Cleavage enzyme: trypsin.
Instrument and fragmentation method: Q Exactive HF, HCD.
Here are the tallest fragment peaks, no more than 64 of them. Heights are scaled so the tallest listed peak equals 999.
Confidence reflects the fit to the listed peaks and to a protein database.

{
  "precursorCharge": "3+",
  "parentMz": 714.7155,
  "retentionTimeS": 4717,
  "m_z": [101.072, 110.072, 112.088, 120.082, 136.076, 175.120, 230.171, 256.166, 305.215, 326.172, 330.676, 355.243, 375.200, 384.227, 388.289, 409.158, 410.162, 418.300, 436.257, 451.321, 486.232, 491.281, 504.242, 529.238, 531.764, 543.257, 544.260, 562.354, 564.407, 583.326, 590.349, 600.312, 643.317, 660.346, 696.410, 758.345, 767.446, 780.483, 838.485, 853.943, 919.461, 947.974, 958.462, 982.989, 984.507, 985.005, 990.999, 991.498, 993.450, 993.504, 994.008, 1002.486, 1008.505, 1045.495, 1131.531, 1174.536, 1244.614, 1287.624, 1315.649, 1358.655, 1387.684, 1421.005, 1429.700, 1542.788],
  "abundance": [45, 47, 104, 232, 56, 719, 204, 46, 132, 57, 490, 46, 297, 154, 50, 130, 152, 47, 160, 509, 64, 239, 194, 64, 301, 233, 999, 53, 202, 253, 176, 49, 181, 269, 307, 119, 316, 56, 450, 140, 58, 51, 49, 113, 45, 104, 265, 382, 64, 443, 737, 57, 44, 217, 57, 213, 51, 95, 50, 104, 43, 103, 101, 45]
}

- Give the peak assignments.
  {"112.088": "R-NH3 immonium", "120.082": "F immonium", "175.120": "y1", "256.166": "int(LAA)", "305.215": "tag ion", "330.676": "y5²⁺", "375.200": "y3", "436.257": "b1", "486.232": "y4-H2O", "504.242": "y4", "531.764": "y9²⁺", "583.326": "b2", "643.317": "y5-NH3", "660.346": "y5", "696.410": "b3", "758.345": "y6-NH3", "767.446": "b4", "838.485": "b5", "853.943": "y15²⁺", "958.462": "y8-NH3", "984.507": "b15²⁺", "985.005": "b15²⁺+i", "1045.495": "y9-NH3", "1174.536": "y10-NH3", "1287.624": "y11-NH3", "1358.655": "y12-NH3", "1429.700": "y13-NH3", "1542.788": "y14-NH3"}

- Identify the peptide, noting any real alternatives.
  1. [TMTpro]-MFLAALESSLDREAER (prob. 99%)

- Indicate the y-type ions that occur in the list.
  y1, y3, y4, y5, y9 and y15.

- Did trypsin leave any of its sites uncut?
  Count: 1. Location: after R12.